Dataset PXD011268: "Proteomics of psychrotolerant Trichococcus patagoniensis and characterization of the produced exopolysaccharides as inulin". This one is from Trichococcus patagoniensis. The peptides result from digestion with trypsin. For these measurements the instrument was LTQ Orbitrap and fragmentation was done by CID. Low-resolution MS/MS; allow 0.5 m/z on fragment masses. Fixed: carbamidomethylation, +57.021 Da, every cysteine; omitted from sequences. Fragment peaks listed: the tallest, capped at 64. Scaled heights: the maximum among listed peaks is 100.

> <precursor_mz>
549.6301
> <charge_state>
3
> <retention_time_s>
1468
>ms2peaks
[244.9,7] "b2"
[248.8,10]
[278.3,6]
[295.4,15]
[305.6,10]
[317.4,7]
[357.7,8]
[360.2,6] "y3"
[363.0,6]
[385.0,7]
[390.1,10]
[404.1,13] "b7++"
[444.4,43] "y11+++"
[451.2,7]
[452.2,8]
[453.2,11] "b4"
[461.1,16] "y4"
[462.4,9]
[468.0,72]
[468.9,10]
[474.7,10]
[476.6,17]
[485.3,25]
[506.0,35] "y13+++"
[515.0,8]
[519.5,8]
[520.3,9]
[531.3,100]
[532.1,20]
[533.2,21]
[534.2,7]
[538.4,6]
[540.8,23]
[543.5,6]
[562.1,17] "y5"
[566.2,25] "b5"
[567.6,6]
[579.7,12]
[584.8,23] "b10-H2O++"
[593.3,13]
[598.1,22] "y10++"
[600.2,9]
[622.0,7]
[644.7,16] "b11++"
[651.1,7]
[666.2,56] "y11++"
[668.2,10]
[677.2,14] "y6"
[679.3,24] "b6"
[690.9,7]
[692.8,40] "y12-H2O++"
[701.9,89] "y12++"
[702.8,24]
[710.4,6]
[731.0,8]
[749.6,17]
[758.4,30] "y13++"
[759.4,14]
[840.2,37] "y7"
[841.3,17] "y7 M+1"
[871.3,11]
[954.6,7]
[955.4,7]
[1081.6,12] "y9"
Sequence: MLAHLLKYDTTQGR (prob. 99%)
Theoretical neutral mass: 1645.8610 Da
Matched intensity: 48%
Bonds covered: 11 of 13
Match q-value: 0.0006
Protein match: Glyceraldehyde-3-phosphate dehydrogenase (C8U37_105161, A0A2T5IN64)
Protein's organism: Trichococcus patagoniensis
Measured neutral mass: 1645.868 Da